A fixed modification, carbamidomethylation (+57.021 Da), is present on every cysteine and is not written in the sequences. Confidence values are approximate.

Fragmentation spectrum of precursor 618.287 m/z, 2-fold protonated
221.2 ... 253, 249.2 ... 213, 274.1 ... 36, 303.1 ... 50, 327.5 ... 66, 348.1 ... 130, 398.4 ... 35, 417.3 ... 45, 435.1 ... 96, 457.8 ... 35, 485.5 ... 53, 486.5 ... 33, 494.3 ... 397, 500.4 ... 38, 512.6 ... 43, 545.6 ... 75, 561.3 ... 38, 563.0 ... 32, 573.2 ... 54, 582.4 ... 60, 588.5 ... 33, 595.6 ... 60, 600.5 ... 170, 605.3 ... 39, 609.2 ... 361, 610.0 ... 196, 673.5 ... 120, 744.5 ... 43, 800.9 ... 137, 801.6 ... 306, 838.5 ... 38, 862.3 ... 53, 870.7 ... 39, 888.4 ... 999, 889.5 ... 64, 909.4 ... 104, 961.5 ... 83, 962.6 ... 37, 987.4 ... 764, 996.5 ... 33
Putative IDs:
- TFVSGACDASSK(+6) (prob. 0.99)
Modified residues: a heavy SILAC label on K12
Chemical formula: C44[13C]6H80N14O20S
Explained intensity: 74%
Protein: Guanine nucleotide-binding protein subunit beta-4 (Gnb4, P29387)
Precursor neutral mass: 1234.559 Da
Residues whose order the peaks leave open: T1-F2, C7-D8, S11-K12
Peak assignments: 221.2 a2+, 249.2 b2+, 327.5 y3+, 348.1 b3+, 398.4 y4+, 417.3 b4-H2O+, 435.1 b4+, 494.3 y10++, 609.2 precursor-H2O++, 673.5 y6+, 744.5 y7+, 801.6 y8+, 838.5 b8+, 888.4 y9+, 889.5 y9+ isotope, 909.4 b9+, 987.4 y10+, 996.5 b10+

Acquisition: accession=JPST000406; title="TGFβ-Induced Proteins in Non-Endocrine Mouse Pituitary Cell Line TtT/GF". Taxon: Mus musculus. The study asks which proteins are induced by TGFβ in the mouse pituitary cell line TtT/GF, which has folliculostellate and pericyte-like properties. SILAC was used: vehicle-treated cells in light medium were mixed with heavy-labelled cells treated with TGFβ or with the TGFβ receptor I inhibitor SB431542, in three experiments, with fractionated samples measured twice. Sample conditions: strain: TtT/GF; material: cultured cells; silac mix: vehicle (light) and SB431542 TGFβ receptor I inhibitor (heavy); fraction: fraction 8. Digestion was done with trypsin. The mass spectrometer was LTQ Orbitrap. Fragment tolerance: 0.5 m/z.